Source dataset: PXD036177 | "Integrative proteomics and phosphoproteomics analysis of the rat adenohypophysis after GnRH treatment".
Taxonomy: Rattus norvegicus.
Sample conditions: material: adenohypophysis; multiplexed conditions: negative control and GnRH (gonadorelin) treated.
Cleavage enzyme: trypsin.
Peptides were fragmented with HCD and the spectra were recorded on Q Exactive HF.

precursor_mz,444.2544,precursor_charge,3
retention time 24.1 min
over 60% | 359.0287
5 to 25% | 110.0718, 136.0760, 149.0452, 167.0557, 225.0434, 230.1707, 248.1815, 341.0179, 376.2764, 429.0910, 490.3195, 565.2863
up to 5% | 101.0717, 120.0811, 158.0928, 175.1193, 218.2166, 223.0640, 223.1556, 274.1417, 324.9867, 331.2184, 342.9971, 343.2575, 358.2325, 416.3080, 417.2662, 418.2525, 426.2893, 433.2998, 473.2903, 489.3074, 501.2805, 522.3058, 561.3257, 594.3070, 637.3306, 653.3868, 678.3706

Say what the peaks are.
  376.28 y1
  490.32 y2
  653.39 y3
  418.25 b2
  565.29 b3
  678.37 b4
  473.29 y2-NH3
  136.08 imm(Y)
  230.17 tag ion

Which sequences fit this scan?
[TMT6plex]-STM[Oxidation]LYNK[TMT6plex]
Certainty: 0.98

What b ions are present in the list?
b2, b3 and b4.

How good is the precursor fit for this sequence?
Calculated m/z 444.2529 implies an error of +3.4 ppm.